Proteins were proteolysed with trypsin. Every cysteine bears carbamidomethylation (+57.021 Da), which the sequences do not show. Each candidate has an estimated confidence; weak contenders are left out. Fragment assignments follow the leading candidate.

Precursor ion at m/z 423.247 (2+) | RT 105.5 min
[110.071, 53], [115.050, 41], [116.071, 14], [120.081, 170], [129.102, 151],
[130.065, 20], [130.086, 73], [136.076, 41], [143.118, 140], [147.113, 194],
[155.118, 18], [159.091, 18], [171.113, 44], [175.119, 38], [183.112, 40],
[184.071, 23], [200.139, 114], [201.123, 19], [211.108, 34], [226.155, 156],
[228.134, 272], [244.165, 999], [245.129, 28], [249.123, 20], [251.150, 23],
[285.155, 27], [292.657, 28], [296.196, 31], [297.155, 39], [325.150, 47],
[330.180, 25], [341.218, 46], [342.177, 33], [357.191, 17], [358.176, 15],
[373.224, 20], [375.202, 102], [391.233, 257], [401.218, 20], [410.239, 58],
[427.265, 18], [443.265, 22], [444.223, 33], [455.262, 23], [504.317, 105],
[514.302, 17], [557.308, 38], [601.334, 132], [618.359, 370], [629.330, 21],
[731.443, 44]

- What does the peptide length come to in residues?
  A total of 8 residues.

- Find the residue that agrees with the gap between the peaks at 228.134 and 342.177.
  They sit 114.043 apart, and that matches asparagine (N) (residue mass 114.043).

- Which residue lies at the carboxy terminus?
  Lysine (K).

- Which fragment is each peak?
  115.050 -> b2; 120.081 -> immonium F; 129.102 -> y1-H2O; 130.086 -> y1-NH3; 143.118 -> int GL-CO; 147.113 -> y1; 171.113 -> int GL; 200.139 -> a3; 226.155 -> y2-H2O; 228.134 -> b3; 244.165 -> y2; 245.129 -> int FP; 285.155 -> int GLN; 325.150 -> b4-NH3; 341.218 -> int LNL; 342.177 -> b4; 373.224 -> y3-H2O; 375.202 -> int NLF; 391.233 -> y3; 427.265 -> a5; 455.262 -> b5; 504.317 -> y4; 601.334 -> y5-NH3; 618.359 -> y5; 731.443 -> y6

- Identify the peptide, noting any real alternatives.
  GGLNLFPK (prob. 99%)

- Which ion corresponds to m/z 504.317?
  m/z 504.317 is y4: the last 4 residues (LFPK), charge 1+.

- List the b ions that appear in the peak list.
  b2, b3, b4 and b5.